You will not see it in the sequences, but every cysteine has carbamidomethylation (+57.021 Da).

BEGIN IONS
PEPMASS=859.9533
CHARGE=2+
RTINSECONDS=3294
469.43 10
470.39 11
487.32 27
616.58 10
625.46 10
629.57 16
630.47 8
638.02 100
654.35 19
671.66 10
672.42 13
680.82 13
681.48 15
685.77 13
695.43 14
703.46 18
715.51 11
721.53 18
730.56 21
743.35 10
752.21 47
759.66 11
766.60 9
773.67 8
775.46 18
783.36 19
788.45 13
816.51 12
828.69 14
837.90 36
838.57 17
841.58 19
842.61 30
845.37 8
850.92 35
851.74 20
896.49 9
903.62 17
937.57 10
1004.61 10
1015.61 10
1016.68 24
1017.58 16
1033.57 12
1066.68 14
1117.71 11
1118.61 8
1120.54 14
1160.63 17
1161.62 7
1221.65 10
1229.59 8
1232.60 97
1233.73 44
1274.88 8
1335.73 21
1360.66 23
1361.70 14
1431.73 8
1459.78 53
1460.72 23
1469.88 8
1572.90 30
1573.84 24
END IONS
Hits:
- TVEDNRTSLTDQVLK | firm
Calculated monoisotopic mass: 1717.8846 Da; Precursor error: +4.3 ppm; Matched intensity: 57%; Cleavages seen: 12 of 14; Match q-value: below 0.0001; Taxon: Staphylococcus aureus; Observed mass: 1717.892 Da
Ions assigned: {"y4-H2O": 469.43, "y4-NH3": 470.39, "y4": 487.32, "y11^2": 638.02, "y12^2": 695.43, "y6": 703.46, "b6": 715.51, "b13^2": 730.56, "a7": 788.45, "y7": 816.51, "parent-H2O^2": 850.92, "y8": 903.62, "y9": 1004.61, "b9": 1016.68, "b9 13C": 1017.58, "b10": 1117.71, "b10 13C": 1118.61, "y10": 1160.63, "y10 13C": 1161.62, "b11": 1232.60, "b11 13C": 1233.73, "y11": 1274.88, "b12": 1360.66, "b12 13C": 1361.70, "a13": 1431.73, "b13": 1459.78, "b13 13C": 1460.72, "b14": 1572.90, "b14 13C": 1573.84}

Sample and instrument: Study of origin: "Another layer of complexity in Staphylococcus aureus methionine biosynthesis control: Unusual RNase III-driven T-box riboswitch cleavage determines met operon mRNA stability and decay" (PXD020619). organism=Staphylococcus aureus subsp. aureus str. Newman. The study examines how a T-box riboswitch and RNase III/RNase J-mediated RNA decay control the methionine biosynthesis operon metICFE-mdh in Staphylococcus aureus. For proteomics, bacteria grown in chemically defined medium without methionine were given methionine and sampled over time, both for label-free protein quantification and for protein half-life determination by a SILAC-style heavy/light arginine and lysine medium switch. Recorded for this sample: strain: Newman; material: cells; medium: chemically defined medium without methionine; treatment: methionine addition after methionine deprivation; dose: 10 mM methionine; time: 240 min after methionine addition; method: Orbitrap Elite, label-free. enzyme=trypsin. Which fragmentation method? CID. Low-resolution MS/MS; allow 0.5 m/z on fragment masses.